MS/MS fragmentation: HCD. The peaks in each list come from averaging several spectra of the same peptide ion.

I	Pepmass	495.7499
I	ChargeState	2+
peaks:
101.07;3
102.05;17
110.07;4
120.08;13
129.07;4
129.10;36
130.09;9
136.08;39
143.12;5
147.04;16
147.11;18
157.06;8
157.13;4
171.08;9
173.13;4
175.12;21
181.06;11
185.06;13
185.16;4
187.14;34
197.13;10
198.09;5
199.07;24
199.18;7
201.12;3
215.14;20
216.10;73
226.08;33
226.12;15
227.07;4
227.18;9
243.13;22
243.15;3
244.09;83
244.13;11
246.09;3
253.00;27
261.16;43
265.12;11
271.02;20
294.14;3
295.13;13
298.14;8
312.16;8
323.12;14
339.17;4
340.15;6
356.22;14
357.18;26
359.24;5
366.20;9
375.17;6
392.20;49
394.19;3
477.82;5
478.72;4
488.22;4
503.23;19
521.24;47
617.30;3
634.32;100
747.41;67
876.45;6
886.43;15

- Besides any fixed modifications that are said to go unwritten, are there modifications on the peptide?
  None.

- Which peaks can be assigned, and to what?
  Imm-E	102.05
y1-H2O	129.10
y1-NH3	130.09
y1	147.11
int(IL-CO)	199.18
int(EI-CO)	215.14
a2	216.10
b2-H2O	226.08
b2-NH3	227.07
int(IL)	227.18
int(EI)	243.13
y2-H2O	243.15
b2	244.09
y2-NH3	244.13
int(MN)	246.09
y2	261.16
b3-H2O	339.17
b3-NH3	340.15
int(EIL)	356.22
b3	357.18
y3-NH3	375.17
y3	392.20
int(LEMN)	488.22
y4-H2O	503.23
y4	521.24
y5-NH3	617.30
y5	634.32
y6	747.41
y7	876.45

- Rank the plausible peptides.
  NEILEMNK (99%)